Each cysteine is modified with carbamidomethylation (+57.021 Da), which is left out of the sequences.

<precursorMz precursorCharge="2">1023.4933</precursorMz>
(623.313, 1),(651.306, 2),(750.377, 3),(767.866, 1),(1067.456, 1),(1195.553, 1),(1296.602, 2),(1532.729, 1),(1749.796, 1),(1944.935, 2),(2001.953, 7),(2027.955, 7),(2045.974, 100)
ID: TPVSEHVTKCCSGSLVER
Conf.: 90%
Molecular formula: C83H140N26O30S2; Monoisotopic mass: 2044.9670 Da; Matched intensity: 88%; Cleavages seen: 6 of 17; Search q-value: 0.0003; From protein: Albumin (Alb, P07724); Measured neutral mass: 2044.972 Da
Fragment annotation:
(623.313, 1) a6,(651.306, 2) b6,(750.377, 3) b7,(767.866, 1) n/a,(1067.456, 1) y9,(1195.553, 1) y10,(1296.602, 2) y11,(1532.729, 1) y13,(1749.796, 1) n/a,(1944.935, 2) y17,(2001.953, 7) n/a,(2027.955, 7) n/a,(2045.974, 100) p

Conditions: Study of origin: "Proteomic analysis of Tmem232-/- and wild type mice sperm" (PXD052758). Material from Mus musculus was analysed. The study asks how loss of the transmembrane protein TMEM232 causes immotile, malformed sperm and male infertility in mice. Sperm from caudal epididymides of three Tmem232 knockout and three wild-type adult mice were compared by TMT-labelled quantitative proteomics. Sample conditions: material: sperm from caudal epididymis; time: 8 weeks old; multiplexed genotypes: Tmem232 knockout and wild type. Digested with trypsin. Measurements were performed with timsTOF Pro as the instrument. Note that fragments of known charge are reported as if singly charged.